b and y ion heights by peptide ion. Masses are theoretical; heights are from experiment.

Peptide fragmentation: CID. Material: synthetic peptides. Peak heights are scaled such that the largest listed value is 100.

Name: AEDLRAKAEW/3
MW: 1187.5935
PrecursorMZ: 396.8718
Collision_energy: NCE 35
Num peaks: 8
201.087 11 b2+
205.097 2 y1+
316.114 11 b3+
428.238 1 b8++
437.251 54 y7++
492.759 8 b9++
494.764 100 y8++
559.285 32 y9++

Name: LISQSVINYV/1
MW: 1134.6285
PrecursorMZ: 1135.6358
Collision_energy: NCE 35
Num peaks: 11
395.193 10 y3+
442.266 1 b4+
508.277 9 y4+
529.298 3 b5+
628.366 21 b6+
694.377 3 y6+
741.451 19 b7+
822.436 3 y7+
855.493 23 b8+
909.468 17 y8+
1018.557 100 b9+

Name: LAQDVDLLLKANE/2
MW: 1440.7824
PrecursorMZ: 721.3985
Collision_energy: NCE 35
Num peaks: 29
262.103 14 y2+
313.187 6 b3+
333.140 13 y3+
344.205 4 y6++
428.214 12 b4+
458.261 7 y8++
461.235 87 y4+
507.795 3 y9++
527.282 22 b5+
555.332 13 b10++
565.309 4 y10++
574.320 79 y5+
590.850 19 b11++
629.338 37 y11++
642.309 28 b6+
647.872 100 b12++
664.856 26 y12++
687.404 38 y6+
755.393 19 b7+
800.488 22 y7+
868.477 56 b8+
915.515 56 y8+
981.562 90 b9+
1014.583 16 y9+
1109.656 29 b10+
1129.610 14 y10+
1180.694 50 b11+
1257.668 3 y11+
1294.737 9 b12+

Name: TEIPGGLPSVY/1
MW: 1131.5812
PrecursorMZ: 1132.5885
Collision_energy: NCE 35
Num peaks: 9
465.234 20 y4+
555.277 5 b6+
578.318 4 y5+
668.361 34 b7+
765.414 2 b8+
789.414 100 y8+
852.446 4 b9+
902.498 14 y9+
951.515 80 b10+

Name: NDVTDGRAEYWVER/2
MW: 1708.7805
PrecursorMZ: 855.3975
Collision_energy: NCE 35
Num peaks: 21
329.146 3 b3+
403.230 2 y3+
554.780 2 y8++
583.291 100 y9++
589.309 7 y4+
640.805 3 y10++
691.328 3 y11++
740.863 100 y12++
752.373 28 y5+
758.343 5 b7+
768.342 1 b13++
798.376 2 y13++
829.380 2 b8+
881.415 7 y6+
952.452 17 y7+
958.422 16 b9+
1121.486 6 b10+
1280.602 2 y10+
1307.565 7 b11+
1406.634 5 b12+
1535.676 11 b13+

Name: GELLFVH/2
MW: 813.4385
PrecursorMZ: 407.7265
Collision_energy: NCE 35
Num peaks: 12
156.077 5 y1+
187.071 47 b2+
255.145 9 y2+
300.155 55 b3+
314.694 26 y5++
379.216 3 y6++
402.214 47 y3+
413.239 7 b4+
515.298 64 y4+
560.308 7 b5+
628.382 100 y5+
659.376 2 b6+

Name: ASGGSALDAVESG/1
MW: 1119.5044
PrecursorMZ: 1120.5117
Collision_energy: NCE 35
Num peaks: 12
544.273 10 b7+
577.246 2 y6+
659.299 24 b8+
690.330 5 y7+
730.337 31 b9+
761.368 2 y8+
829.405 100 b10+
905.421 3 y10+
958.448 83 b11+
962.443 12 y11+
1045.480 81 b12+
1049.475 2 y12+

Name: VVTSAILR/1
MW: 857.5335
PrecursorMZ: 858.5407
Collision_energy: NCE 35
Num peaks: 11
288.203 13 y2+
300.192 16 b3+
387.224 14 b4+
401.287 14 y3+
458.261 73 b5+
472.324 100 y4+
559.356 19 y5+
571.345 89 b6+
660.404 19 y6+
684.429 22 b7+
759.472 8 y7+

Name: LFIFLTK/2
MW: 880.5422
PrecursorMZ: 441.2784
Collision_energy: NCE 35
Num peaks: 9
248.160 2 y2+
261.160 40 b2+
361.245 2 y3+
374.244 4 b3+
384.736 1 y6++
508.313 16 y4+
621.397 100 y5+
634.396 2 b5+
768.465 10 y6+

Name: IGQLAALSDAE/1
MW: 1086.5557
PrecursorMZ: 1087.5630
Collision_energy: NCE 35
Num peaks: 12
483.293 3 b5+
534.241 2 y5+
554.330 19 b6+
605.278 17 y6+
667.414 42 b7+
676.315 13 y7+
754.446 13 b8+
789.399 7 y8+
869.473 58 b9+
917.457 5 y9+
940.510 100 b10+
974.479 8 y10+

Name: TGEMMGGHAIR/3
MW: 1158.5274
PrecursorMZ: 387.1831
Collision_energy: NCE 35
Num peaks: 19
159.076 17 b2+
175.119 4 y1+
248.653 3 y4++
277.164 1 y5++
288.119 26 b3+
305.675 20 y6++
359.240 9 y3+
371.195 33 y7++
401.155 3 b8++
419.159 4 b4+
436.715 60 y8++
493.215 8 b10++
496.299 2 y4+
501.236 100 y9++
529.747 86 y10++
550.200 3 b5+
553.320 1 y5+
610.342 8 y6+
741.382 3 y7+

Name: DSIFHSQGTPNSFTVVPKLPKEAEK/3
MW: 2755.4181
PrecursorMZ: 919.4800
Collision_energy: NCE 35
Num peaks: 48
316.150 1 b3+
347.193 3 y3+
463.219 1 b4+
476.235 3 y4+
520.311 11 y9++
569.845 7 y10++
600.278 12 b5+
604.330 2 y5+
619.379 4 y11++
636.286 2 b12++
669.903 5 y12++
687.310 11 b6+
701.383 23 y6+
709.820 3 b13++
743.437 6 y13++
760.344 6 b14++
786.953 4 y14++
809.878 6 b15++
814.467 29 y7+
815.368 18 b7+
859.413 5 b16++
872.390 7 b8+
892.501 29 y16++
907.939 20 b17++
942.562 6 y8+
971.987 30 b18++
973.437 19 b9+
1028.529 10 b19++
1035.565 10 y19++
1039.615 100 y9+
1070.490 9 b10+
1079.081 64 y20++
1138.683 25 y10+
1141.102 5 b21++
1147.611 27 y21++
1184.533 3 b11+
1205.624 5 b22++
1221.145 2 y22++
1237.751 5 y11+
1241.142 5 b23++
1271.565 3 b12+
1305.664 6 b24++
1338.799 6 y12+
1418.634 3 b13+
1485.868 2 y13+
1519.681 1 b14+
1618.750 2 b15+
1717.818 9 b16+

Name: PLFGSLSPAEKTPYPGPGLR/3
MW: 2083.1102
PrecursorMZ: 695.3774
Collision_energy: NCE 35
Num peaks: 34
211.144 3 b2+
298.679 4 y6++
358.213 3 b3+
415.234 2 b4+
428.737 3 y8++
442.277 2 y4+
479.261 5 y9++
499.299 2 y5+
502.266 2 b5+
543.309 2 y10++
564.308 1 b11++
596.352 26 y6+
607.830 2 y11++
614.832 10 b12++
615.350 10 b6+
663.359 3 b13++
702.382 3 b7+
735.391 17 y14++
744.890 9 b14++
759.415 3 y7+
791.933 8 y15++
793.417 2 b15++
835.449 10 y16++
856.468 35 y8+
863.960 27 y17++
870.472 1 b9+
937.494 100 y18++
957.515 6 y9+
994.036 8 y19++
999.515 4 b10+
1085.610 1 y10+
1127.609 6 b11+
1228.657 3 b12+
1488.773 1 b14+

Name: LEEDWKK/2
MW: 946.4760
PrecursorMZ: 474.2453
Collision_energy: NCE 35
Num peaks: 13
147.113 3 y1+
243.134 33 b2+
275.208 2 y2+
353.182 3 y5++
372.177 3 b3+
417.703 9 y6++
461.287 22 y3+
487.203 8 b4+
576.314 15 y4+
673.283 7 b5+
705.357 100 y5+
801.378 3 b6+
834.399 20 y6+